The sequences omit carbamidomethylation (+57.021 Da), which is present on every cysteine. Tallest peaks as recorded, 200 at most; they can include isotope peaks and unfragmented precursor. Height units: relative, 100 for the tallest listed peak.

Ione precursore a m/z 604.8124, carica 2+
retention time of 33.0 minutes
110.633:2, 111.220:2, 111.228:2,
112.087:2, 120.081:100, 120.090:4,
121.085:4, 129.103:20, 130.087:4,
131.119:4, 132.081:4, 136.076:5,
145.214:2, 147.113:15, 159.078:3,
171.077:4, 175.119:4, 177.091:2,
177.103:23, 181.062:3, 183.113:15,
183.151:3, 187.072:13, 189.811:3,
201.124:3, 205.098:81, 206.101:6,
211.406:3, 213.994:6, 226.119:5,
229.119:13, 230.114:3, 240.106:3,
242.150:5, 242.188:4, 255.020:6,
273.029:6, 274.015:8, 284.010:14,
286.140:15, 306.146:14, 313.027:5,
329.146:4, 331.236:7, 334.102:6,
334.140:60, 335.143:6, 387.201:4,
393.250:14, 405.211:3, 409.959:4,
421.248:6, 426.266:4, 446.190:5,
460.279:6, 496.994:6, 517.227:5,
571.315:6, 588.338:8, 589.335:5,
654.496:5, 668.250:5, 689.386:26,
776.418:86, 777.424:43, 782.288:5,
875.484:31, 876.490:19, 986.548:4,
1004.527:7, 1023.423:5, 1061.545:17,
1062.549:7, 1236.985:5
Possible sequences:
  FGEVSTQEALK, probability 99%
Modifications: none; Monoisotopic mass: 1207.6085 Da; Precursor mass error: +1.5 ppm; Share of listed intensity explained: 76%; Bond coverage: 9 of 10; Protein: Abasic site processing protein HMCES (HMCES, Q96FZ2); Residues the ladder does not order: A9-L10
Fragment annotation:
120.081 imm(F)
776.418 y7
205.098 b2
334.140 b3
777.424 y7 isotope
875.484 y8
689.386 y6
177.103 a2
129.103 y1-H2O
876.490 y8 isotope
1061.545 y10
147.113 y1
286.140 internal GEV
306.146 a3
187.072 internal GE
229.119 internal EV
588.338 y5
331.236 y3
1062.549 y10 isotope
1004.527 y9
335.143 b3 isotope
206.101 b2 isotope
571.315 y5-NH3
460.279 y4
446.190 internal STQE
121.085 imm(F) isotope
329.146 internal QEA
130.087 y1-NH3
242.188 y2-H2O
201.124 internal EV-CO
230.114 internal TQ
159.078 internal GE-CO

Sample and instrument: The sample comes from Homo sapiens. Fragment ions were generated by HCD.